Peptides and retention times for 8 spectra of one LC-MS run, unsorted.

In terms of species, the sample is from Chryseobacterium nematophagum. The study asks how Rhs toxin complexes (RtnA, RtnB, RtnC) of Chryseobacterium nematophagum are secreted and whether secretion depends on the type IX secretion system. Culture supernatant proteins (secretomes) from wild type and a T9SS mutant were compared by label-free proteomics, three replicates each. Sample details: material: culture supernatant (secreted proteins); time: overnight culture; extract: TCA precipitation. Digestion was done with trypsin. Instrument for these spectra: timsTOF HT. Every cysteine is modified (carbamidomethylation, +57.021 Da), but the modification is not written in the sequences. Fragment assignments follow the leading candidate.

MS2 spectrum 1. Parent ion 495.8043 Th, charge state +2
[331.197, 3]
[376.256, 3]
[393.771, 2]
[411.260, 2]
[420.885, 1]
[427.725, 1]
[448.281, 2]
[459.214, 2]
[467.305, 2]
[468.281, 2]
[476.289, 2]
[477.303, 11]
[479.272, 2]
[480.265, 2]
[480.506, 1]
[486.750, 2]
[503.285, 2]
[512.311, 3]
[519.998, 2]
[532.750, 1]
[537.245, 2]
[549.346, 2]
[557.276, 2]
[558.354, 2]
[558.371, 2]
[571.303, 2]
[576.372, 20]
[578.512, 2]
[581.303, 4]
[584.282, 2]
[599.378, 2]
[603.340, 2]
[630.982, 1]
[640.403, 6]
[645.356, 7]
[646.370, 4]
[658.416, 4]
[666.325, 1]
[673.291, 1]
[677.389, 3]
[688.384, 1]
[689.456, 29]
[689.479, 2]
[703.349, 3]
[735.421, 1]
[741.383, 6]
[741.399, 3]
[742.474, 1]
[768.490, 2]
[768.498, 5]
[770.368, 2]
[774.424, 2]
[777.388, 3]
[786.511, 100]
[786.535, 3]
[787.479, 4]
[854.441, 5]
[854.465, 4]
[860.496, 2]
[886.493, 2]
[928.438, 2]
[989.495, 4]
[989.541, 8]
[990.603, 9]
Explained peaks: 331.20 int TTK; 376.26 y3; 411.26 int PLVT; 477.30 y4; 512.31 int PLVTT; 576.37 y5; 640.40 int PLVTTK; 689.46 y6; 768.50 y7-H2O; 786.51 y7; 990.60 p
Rank 1: GFPLVTTKK
Confidence in the match: 99%
Eluted at 27.9 min

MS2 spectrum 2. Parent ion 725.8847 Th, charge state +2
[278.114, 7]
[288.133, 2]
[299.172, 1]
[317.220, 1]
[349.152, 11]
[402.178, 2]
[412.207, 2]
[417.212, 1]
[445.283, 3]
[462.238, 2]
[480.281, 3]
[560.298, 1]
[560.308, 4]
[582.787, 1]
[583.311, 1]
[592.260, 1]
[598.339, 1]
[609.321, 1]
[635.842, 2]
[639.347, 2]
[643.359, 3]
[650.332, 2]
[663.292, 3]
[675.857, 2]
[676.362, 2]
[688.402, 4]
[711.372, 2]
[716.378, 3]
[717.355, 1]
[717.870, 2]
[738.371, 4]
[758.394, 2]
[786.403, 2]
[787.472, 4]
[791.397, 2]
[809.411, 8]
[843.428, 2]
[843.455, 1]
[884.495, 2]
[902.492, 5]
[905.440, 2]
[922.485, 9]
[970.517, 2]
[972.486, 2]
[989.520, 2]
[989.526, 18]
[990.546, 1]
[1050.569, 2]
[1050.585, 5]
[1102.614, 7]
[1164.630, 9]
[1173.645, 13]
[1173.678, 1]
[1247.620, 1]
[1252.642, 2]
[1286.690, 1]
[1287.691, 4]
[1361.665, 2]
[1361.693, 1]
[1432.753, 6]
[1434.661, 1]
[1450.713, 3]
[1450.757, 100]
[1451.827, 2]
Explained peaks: 278.11 b2; 299.17 int NAL; 317.22 y3; 349.15 b3; 445.28 y4; 462.24 b4; 560.31 y5; 635.84 y12-NH3^2+; 688.40 y6; 717.36 p-NH3^2+; 787.47 y7; 884.50 y8-H2O; 902.49 y8; 972.49 y9-NH3; 989.53 y9; 1102.61 y10; 1173.65 y11; 1247.62 b11; 1287.69 y12; 1450.76 p
Rank 1: YNALSDVKDQLGK
Confidence in the match: 99%
Likely co-fragmented peptide: TWNKLAEEGYIK [z=2] - 288.13 b2; 402.18 b3; 480.28 y4; 643.36 b5; 738.37 y6; 809.41 y7; 922.49 y8; 1050.59 y9; 1164.63 y10
Eluted at 32.0 min

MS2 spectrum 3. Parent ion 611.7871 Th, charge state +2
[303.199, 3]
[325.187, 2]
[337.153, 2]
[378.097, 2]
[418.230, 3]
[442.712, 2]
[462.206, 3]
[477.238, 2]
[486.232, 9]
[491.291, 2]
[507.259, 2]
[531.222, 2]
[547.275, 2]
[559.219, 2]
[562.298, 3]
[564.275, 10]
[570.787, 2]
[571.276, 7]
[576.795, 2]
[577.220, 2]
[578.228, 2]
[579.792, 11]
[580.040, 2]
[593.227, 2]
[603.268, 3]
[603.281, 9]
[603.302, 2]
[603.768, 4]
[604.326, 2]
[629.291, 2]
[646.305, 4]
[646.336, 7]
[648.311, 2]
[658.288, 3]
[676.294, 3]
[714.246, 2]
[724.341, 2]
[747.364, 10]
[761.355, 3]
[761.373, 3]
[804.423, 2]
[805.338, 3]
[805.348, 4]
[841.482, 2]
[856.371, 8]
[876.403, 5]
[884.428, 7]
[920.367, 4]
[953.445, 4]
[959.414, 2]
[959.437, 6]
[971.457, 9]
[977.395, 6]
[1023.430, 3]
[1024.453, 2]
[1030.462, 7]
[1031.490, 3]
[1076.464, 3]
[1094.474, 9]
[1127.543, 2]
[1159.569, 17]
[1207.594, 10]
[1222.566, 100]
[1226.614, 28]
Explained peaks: 303.20 y3; 418.23 y4; 462.21 b4; 547.28 y5; 559.22 b5-H2O; 577.22 b5; 603.27 p-NH3^2+; 603.77 p-NH3^2+ 13C; 646.34 y6; 658.29 b6-H2O; 676.29 b6; 761.37 y7; 805.34 b7; 856.37 b8-CH4SO; 876.40 y8; 920.37 b8; 959.44 y9-CH4SO; 977.40 b9; 1023.43 y9; 1076.46 b10; 1094.47 y10; 1222.57 p
Rank 1: KAM(ox)DDVEDGVK
Confidence in the match: 99%
Eluted at 17.7 min

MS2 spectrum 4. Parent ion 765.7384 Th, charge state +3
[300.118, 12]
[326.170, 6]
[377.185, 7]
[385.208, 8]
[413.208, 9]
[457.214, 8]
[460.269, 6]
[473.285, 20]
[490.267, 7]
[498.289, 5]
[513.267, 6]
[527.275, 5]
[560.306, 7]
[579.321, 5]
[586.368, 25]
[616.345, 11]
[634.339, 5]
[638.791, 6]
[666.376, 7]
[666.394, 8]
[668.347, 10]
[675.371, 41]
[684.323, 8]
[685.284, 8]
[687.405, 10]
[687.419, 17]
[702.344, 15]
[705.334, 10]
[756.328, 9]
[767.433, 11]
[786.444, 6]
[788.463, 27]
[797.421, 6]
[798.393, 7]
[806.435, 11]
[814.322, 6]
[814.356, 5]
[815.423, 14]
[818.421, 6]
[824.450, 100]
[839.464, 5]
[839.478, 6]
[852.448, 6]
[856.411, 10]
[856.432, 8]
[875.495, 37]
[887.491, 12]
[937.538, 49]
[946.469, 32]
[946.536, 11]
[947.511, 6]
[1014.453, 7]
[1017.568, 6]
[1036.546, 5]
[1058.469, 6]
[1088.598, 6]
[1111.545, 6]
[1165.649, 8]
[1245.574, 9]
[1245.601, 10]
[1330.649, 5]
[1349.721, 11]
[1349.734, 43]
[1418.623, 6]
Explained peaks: 300.12 int PSD; 326.17 int PDL; 457.21 int PDLM; 460.27 y9-H2O^2+; 490.27 b4; 666.38 y6; 675.37 y13^2+; 684.32 b6-H2O; 702.34 b6; 767.43 y7; 797.42 y15^2+; 798.39 b7-NH3; 806.44 y8-H2O; 815.42 b7; 824.45 y8; 937.54 y9; 946.47 b8; 1165.65 y11; 1245.57 b11; 1349.73 y13
Rank 1: IQFTPDLMPSDILGTSVFSVK
Confidence in the match: 99%
Eluted at 66.9 min

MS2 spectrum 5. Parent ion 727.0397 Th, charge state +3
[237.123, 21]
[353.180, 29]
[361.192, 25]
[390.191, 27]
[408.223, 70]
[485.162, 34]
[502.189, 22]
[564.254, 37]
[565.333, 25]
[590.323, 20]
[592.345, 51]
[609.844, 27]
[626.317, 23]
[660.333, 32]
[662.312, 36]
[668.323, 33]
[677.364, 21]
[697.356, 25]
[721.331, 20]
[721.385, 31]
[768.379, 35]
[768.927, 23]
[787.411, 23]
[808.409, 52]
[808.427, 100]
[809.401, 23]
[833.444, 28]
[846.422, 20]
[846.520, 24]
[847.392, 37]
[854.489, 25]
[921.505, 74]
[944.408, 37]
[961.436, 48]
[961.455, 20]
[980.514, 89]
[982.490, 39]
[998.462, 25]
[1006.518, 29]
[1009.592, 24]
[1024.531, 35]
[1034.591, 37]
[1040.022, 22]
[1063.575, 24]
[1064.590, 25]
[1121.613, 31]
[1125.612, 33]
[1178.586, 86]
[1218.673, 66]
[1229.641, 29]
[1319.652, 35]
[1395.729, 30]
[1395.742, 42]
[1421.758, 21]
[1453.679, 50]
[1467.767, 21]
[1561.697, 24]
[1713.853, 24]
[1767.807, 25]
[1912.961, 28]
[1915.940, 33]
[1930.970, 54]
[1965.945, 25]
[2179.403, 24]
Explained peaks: 361.19 b3; 408.22 y3; 592.35 y5; 609.84 y11^2+; 662.31 b6; 721.39 y6; 808.41 y15-NH3^2+; 808.43 y7; 847.39 b8; 921.51 y8; 944.41 b9-NH3; 961.44 b9; 1034.59 y9; 1121.61 y10; 1218.67 y11; 1915.94 y18-NH3
Rank 1: VFNVSDNANPSLISEAIFNK
Confidence in the match: 99%
Eluted at 55.1 min

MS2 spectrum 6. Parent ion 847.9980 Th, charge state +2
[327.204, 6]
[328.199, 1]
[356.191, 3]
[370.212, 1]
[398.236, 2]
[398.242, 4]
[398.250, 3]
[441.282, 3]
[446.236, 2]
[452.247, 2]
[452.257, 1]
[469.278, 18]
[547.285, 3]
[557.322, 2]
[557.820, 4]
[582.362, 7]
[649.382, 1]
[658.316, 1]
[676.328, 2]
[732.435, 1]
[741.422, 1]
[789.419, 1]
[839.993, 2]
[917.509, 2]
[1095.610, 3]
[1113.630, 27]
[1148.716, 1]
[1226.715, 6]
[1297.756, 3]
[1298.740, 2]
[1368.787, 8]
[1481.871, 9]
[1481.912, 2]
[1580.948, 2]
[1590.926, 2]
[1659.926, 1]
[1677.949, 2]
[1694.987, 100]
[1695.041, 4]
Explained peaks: 327.20 b3; 398.24 b4; 441.28 a5; 446.24 y4; 452.25 b5-NH3; 469.28 b5; 547.29 y5; 557.32 y10^2+; 582.36 b6; 649.38 y12^2+; 658.32 y6-H2O; 676.33 y6; 732.44 y14-H2O^2+; 789.42 y7; 917.51 y8; 1095.61 y10-H2O; 1113.63 y10; 1148.72 b11; 1226.72 y11; 1297.76 y12; 1368.79 y13; 1481.87 y14; 1580.95 y15; 1694.99 p
Rank 1: NVIAAIPVKLETQNGK
Confidence in the match: 99%
Eluted at 39.6 min

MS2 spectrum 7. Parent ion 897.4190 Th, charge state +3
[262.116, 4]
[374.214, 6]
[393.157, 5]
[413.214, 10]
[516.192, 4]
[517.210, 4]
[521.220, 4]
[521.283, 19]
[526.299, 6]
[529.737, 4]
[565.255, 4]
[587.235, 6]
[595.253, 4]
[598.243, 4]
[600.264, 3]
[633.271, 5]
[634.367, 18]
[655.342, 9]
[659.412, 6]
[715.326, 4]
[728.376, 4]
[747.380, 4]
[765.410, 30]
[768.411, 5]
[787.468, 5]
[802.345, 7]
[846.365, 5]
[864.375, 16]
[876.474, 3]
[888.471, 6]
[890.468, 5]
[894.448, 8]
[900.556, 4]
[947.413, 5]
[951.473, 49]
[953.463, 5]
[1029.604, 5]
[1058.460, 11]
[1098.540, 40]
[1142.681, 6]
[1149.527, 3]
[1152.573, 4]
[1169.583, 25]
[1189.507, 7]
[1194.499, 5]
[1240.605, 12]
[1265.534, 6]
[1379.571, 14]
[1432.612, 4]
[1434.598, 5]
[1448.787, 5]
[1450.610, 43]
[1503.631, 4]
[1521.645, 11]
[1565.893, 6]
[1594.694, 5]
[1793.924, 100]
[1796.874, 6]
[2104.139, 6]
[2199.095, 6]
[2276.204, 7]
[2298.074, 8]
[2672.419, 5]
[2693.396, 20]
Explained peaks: 262.12 b2; 374.21 y4; 393.16 b3; 521.28 y5; 634.37 y6; 765.41 y7; 846.37 b7-H2O; 864.38 b7; 894.45 y8; 947.41 b8-H2O; 951.47 y9; 1098.54 y10; 1149.53 y22^2+; 1169.58 y11; 1194.50 b10; 1240.61 y12; 1265.53 b11; 1379.57 b12; 1432.61 b13-H2O; 1450.61 b13; 1503.63 b14-H2O; 1521.65 b14; 2298.07 y22
Rank 1: FNMPCTITNDANAAAFGEMLFGAAR
Confidence in the match: 99%
Eluted at 64.5 min

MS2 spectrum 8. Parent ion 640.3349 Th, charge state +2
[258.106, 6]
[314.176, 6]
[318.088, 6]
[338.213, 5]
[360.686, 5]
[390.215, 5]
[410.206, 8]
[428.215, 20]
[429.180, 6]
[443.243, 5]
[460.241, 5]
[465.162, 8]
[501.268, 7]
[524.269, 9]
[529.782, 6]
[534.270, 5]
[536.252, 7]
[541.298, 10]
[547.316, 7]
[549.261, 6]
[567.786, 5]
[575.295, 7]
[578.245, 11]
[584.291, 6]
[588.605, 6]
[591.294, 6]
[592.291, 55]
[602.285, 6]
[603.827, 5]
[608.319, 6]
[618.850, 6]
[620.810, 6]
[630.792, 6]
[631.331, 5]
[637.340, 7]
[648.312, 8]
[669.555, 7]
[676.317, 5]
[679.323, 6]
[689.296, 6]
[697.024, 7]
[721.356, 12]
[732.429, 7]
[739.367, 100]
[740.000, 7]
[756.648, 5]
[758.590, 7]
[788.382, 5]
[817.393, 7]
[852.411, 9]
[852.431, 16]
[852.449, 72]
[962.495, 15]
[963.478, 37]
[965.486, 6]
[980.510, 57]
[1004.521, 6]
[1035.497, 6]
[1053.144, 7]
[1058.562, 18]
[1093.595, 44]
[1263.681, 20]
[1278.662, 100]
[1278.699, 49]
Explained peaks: 410.21 b4-H2O; 428.22 b4; 465.16 int FSDD; 524.27 b5-NH3; 541.30 b5; 592.29 y5; 631.33 p-H2O^2+; 721.36 y6-H2O; 739.37 y6; 852.45 y7; 962.50 y8-H2O; 963.48 y8-NH3; 980.51 y8; 1093.60 y9
Rank 1: GEIQLFSDDKK
Confidence in the match: 99%
Eluted at 30.9 min